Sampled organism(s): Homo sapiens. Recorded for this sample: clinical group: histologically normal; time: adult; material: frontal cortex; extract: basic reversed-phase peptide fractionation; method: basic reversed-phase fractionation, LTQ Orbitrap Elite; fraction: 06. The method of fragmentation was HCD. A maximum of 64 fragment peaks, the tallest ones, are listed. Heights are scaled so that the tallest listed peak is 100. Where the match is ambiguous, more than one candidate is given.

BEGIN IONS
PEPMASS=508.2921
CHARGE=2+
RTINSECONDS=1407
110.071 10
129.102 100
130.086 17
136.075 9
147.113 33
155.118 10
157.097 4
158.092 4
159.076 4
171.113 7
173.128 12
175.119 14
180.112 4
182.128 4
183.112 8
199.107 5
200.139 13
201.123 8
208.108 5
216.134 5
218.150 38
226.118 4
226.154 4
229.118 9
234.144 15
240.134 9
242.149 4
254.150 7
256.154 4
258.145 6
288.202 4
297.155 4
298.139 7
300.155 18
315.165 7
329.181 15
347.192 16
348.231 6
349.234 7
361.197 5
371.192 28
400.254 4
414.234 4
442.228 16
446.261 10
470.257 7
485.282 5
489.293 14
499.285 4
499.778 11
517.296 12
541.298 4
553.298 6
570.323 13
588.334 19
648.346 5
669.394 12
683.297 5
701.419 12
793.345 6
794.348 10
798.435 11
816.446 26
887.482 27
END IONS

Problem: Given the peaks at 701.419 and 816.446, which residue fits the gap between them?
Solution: The difference is 115.027, which corresponds to aspartate (D), residue mass 115.027.

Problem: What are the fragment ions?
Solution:
147.113 → y1 +K
218.150 → y2 +A
347.192 → y3 +E
446.261 → y4 +V
517.296 → y5 +A
588.334 → y6 +A
701.419 → y7 +L
816.446 → y8 +D
887.482 → y9 +A
200.139 → b2 +KA
315.165 → b3 +D
499.285 → b5 +LA
570.323 → b6 +A
669.394 → b7 +V
798.435 → b8 +E
129.102 → y1-H2O
130.086 → y1-NH3
201.123 → y2-NH3
329.181 → y3-H2O
182.128 → b2-H2O
183.112 → b2-NH3
297.155 → b3-H2O
298.139 → b3-NH3
553.298 → b6-NH3
499.778 → prec-NH3²⁺
171.113 → internal-AV
229.118 → internal-DL
242.149 → internal-AAV
300.155 → internal-ADL
371.192 → internal-ADLA

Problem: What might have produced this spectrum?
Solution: KADLAAVEAK [99%]

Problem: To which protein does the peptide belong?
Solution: Cytoplasmic dynein 1 heavy chain 1 (DYNC1H1, Q14204), residues 3462 to 3471.

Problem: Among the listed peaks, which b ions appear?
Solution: b2, b3, b5, b6, b7 and b8.

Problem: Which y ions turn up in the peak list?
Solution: y1, y2, y3, y4, y5, y6, y7, y8 and y9.